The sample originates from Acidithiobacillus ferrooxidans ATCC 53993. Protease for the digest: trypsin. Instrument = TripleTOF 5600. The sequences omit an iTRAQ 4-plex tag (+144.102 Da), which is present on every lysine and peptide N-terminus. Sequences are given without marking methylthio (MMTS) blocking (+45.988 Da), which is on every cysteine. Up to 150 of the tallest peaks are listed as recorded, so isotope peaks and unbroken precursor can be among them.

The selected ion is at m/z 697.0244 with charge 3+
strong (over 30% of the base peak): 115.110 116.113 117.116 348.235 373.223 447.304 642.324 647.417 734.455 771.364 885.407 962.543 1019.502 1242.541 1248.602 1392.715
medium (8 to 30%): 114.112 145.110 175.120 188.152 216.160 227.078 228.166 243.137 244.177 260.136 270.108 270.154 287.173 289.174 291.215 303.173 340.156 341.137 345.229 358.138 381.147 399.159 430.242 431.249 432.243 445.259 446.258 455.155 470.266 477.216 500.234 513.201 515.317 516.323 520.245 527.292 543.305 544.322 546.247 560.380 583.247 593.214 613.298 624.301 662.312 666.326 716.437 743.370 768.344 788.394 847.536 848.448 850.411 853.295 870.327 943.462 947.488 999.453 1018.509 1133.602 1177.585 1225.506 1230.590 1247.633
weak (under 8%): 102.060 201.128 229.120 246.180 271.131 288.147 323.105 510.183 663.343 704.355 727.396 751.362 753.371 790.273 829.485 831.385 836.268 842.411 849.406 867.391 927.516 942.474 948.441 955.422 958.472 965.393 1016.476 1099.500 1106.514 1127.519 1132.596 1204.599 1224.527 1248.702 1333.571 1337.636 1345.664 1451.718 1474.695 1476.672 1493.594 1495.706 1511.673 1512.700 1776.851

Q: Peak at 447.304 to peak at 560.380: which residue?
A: Gap of 113.076 observed, consistent with residue mass 113.084 for leucine or isoleucine (L/I).

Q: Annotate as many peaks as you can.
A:
y(2): 348.235
y(3): 447.304
b(2): 373.223
y(6): 734.455
b(5): 642.324
b(6): 771.364
y(5): 647.417
reporter ion: 116.113
reporter ion: 115.110
b(10): 1242.541
reporter ion: 117.116
b(7): 885.407
reporter ion: 114.112
y(1): 291.215
b(4): 527.292
a(2): 345.229
b(5)-H2O: 624.301
b(1): 244.177
y(4): 560.380
whole tag: 145.110
y(15)-NH3 2+: 850.411
b(8): 999.453
b(10)-NH3: 1225.506
a(6): 743.370
internal ENN: 358.138
y(7): 847.536
internal PGD: 270.108
b(3): 470.266
y(6)-H2O: 716.437
b(9): 1127.519
b(7)-H2O: 867.391
b(10)-H2O: 1224.527
b(13)-H2O: 1511.673

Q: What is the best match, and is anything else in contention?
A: VEPGDENNQDISSLVGK, firm, 99%

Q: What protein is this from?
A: PrkA family serine protein kinase (A4H96_14910, A0A179B7F9), residues 212 to 228; the same sequence is also encoded elsewhere (other genes: 1).

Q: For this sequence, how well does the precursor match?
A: Referenced to the computed m/z of 697.0266, the error is -3.1 ppm.

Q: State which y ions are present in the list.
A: y1, y2, y3, y4, y5, y6 and y7.